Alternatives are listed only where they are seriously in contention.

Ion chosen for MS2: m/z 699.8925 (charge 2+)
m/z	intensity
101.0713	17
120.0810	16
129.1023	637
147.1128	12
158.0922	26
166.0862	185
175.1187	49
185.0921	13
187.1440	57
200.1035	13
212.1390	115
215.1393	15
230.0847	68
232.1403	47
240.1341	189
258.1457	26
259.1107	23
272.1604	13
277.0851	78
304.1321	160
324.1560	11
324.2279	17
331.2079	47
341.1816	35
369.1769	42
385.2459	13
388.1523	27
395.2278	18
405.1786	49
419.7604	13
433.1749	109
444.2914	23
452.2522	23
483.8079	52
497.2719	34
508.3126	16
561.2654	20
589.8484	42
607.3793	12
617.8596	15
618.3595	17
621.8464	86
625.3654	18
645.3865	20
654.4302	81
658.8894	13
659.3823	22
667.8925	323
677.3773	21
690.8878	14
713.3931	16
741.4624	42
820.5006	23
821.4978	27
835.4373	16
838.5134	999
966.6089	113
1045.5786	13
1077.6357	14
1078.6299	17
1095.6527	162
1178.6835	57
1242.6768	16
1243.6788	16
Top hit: (cam)-VM(ox)EKPSPLLVGR (0.85); else other (0.15)
Mass error: +0.3 ppm
Share of listed intensity explained: 81%
Backbone bonds with an ion: 10 of 11
Order taken from the database: P7-L8
Peak assignments:
101.0713	17	?
120.0810	16	?
129.1023	637	a1
147.1128	12	?
158.0922	26	y1-NH3
166.0862	185	?
175.1187	49	y1
185.0921	13	internal PS
187.1440	57	?
200.1035	13	?
212.1390	115	?
215.1393	15	?
230.0847	68	?
232.1403	47	y2
240.1341	189	b2-CH4SO
258.1457	26	internal EK
259.1107	23	?
272.1604	13	?
277.0851	78	internal M(ox)E
304.1321	160	b2
324.1560	11	?
324.2279	17	internal PLL
331.2079	47	y3
341.1816	35	?
369.1769	42	b3-CH4SO
385.2459	13	?
388.1523	27	?
395.2278	18	internal PSPL
405.1786	49	a3
419.7604	13	y8 2+
433.1749	109	b3
444.2914	23	y4
452.2522	23	?
483.8079	52	y9 2+
497.2719	34	b4-CH4SO
508.3126	16	internal PSPLL
561.2654	20	b4
589.8484	42	y11-CH4SO 2+
607.3793	12	internal PSPLLV
617.8596	15	?
618.3595	17	?
621.8464	86	y11 2+
625.3654	18	?
645.3865	20	?
654.4302	81	y6
658.8894	13	?
659.3823	22	?
667.8925	323	prec-CH4SO 2+
677.3773	21	?
690.8878	14	prec-H2O 2+
713.3931	16	?
741.4624	42	y7
820.5006	23	y8-H2O
821.4978	27	?
835.4373	16	?
838.5134	999	y8
966.6089	113	y9
1045.5786	13	?
1077.6357	14	y10-H2O
1078.6299	17	y10-NH3
1095.6527	162	y10
1178.6835	57	y11-CH4SO
1242.6768	16	y11
1243.6788	16	y11 isotope

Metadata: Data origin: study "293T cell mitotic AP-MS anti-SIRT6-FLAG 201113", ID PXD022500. The sample was taken from Homo sapiens. Sample conditions: strain: HEK293T; material: cells; treatment: paclitaxel (mitotic arrest); time: mitosis; medium: DMEM with 10% fetal bovine serum; extract: anti-FLAG immunoprecipitation, in-gel digest. Peptides were generated by digestion with trypsin. Spectra were acquired by HCD fragmentation; the instrument was Q Exactive HF.